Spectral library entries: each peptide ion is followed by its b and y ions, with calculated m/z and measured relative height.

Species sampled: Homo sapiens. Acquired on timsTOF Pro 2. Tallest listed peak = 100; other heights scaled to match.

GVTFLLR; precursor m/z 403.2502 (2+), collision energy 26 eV
288.203:32 y2
401.287:100 y3
548.355:73 y4
631.381:28 b6
649.403:90 y5

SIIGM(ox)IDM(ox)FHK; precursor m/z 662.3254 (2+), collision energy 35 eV
578.276:65 y4
693.302:61 y5
806.387:49 y6
953.422:58 y7
1010.443:44 y8
1177.538:100 b10

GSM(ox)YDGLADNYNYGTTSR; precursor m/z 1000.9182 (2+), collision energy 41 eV
292.096:50 b3
363.199:71 y3
464.246:100 y4
521.268:60 y5
570.186:55 b5
627.208:22 b6
684.331:60 y6
740.292:40 b7
798.374:68 y7
811.329:52 b8
926.356:54 b9
961.437:27 y8
1075.480:24 y9
1190.507:33 y10
1203.462:50 b11
1261.544:72 y11
1431.650:46 y13
1537.590:41 b14
1546.677:88 y14
1638.638:38 b15

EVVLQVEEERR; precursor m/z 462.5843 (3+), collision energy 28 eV
331.220:11 y2
359.678:15 y5++
409.212:16 y6++
441.271:21 b4
473.241:100 y7++
529.783:83 y8++
579.317:69 y9++
589.305:7 y4
628.852:13 y10++
718.348:11 y5
817.416:13 y6
945.475:14 y7

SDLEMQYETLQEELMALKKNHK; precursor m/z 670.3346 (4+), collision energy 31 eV
316.150:39 b3
445.193:20 b4
485.287:57 y8++
526.310:60 y4
576.233:18 b5
606.350:60 y10++
654.405:21 y5
670.871:61 y11++
704.292:100 b6
734.901:80 y12++
767.489:18 y6
791.443:81 y13++
838.526:47 y7
841.967:78 y14++
867.355:35 b7
906.488:89 y15++
969.566:38 y8
988.020:67 y16++
996.398:18 b8
1052.049:46 y17++
1097.446:11 b9
1210.530:55 b10
1211.693:34 y10

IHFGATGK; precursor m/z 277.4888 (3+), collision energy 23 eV
251.150:100 b2
305.182:41 y3
359.188:49 y7++
376.219:58 y4
398.219:91 b3
433.241:47 y5
455.240:34 b4
526.277:46 b5

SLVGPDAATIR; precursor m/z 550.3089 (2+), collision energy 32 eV
288.203:5 y2
300.192:9 b3
357.213:6 b4
389.251:7 y3
460.288:2 y4
531.325:15 y5
569.293:4 b6
646.352:14 y6
711.367:5 b8
743.405:16 y7
800.426:100 y8
899.495:20 y9

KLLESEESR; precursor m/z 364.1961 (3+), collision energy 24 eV
262.151:39 y2
355.270:30 b3
391.194:100 y3
484.313:63 b4
520.236:65 y4
571.345:19 b5
607.268:58 y5
700.388:44 b6
736.311:26 y6
849.395:26 y7

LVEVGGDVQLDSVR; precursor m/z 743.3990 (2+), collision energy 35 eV
213.160:45 b2
342.202:70 b3
361.219:44 y3
441.271:78 b4
476.246:39 y4
498.292:45 b5
555.314:12 b6
589.330:45 y5
670.341:6 b7
717.389:55 y6
769.409:12 b8
816.457:43 y7
897.468:28 b9
931.484:20 y8
988.506:52 y9
1010.552:46 b10
1045.527:100 y10
1144.596:45 y11
1212.611:25 b12
1273.638:49 y12